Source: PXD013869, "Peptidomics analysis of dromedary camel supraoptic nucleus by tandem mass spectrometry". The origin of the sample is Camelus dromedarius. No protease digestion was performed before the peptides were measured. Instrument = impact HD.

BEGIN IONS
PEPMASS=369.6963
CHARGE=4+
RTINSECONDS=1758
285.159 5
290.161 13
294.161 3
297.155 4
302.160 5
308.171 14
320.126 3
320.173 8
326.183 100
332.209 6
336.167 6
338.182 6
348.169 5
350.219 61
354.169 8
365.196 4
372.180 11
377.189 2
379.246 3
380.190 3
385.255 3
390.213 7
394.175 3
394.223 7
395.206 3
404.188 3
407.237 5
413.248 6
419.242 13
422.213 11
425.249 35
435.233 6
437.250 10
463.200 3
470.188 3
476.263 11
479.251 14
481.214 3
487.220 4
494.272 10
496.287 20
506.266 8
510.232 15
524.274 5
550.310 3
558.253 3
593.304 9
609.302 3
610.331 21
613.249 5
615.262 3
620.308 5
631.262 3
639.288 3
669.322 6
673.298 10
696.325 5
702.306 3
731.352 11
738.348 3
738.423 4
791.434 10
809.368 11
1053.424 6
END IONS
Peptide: VHLSGDEKNAVHGL - high, 98%
Modifications: none
Molecular formula: C63H102N20O21
Calculated monoisotopic mass: 1474.7528 Da
Precursor error: +2.2 ppm
Share of listed intensity explained: 61%
Observed mass: 1474.756 Da
Fragment assignments: 326.183 y3; 350.219 b3; 425.249 y4; 610.331 y6; 496.287 y5; 308.171 y3-H2O; 419.242 b4-H2O; 422.213 internal NAVH; 476.263 b5-H2O; 494.272 b5; 437.250 b4; 593.304 y6-NH3; 320.173 internal HLS-H2O; 338.182 internal HLS; 332.209 b3-H2O; 413.248 internal KNAV; 407.237 y4-H2O; 738.423 y7; 297.155 y6-NH3++; 365.196 p-H2O++++; 609.302 b6; 395.206 internal HLSG; 738.348 b7